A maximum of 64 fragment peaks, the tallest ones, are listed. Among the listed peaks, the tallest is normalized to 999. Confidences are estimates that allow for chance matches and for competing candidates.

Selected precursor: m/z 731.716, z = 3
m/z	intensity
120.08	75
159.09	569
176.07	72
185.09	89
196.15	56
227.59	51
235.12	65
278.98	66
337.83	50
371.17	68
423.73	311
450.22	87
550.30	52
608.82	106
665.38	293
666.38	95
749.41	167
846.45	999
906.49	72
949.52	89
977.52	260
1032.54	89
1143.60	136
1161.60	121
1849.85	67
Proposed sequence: VAFPHLPGSAPSWPSLVDTSK
Probability: 90%
PTMs: none
Chemical formula: C102H153N25O29
Calculated mass: 2192.1266 Da
Intensity explained: 85%
Cleavages seen: 7 of 20
Protein: Pre-mRNA 3'-end-processing factor FIP1 (FIP1L1, Q6UN15)
Position in protein: 429-449
Species: Homo sapiens
Neutral mass: 2192.126 Da
Peptide ends: one end was not made by the enzyme
Residues whose order the peaks leave open: V1-L6, P7-S9, P11-S12, S15-V17, D18-K21
Fragment annotation:
120.08  Imm-F
159.09  y3-H2O++
185.09  internal PS
235.12  internal PH
371.17  internal PSW
423.73  y8++
450.22  y4
608.82  y11++
665.38  b6
749.41  y7
846.45  y8
906.49  b9
977.52  b10
1032.54  y9
1143.60  b12-H2O
1161.60  b12

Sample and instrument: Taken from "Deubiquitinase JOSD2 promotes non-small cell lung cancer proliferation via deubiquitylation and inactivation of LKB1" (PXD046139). Sample organism: Homo sapiens. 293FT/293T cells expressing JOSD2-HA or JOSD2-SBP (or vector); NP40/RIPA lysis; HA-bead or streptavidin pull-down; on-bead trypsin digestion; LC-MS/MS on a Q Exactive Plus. The protease here was trypsin. Peptides were fragmented with HCD and the spectra were recorded on Q Exactive Plus.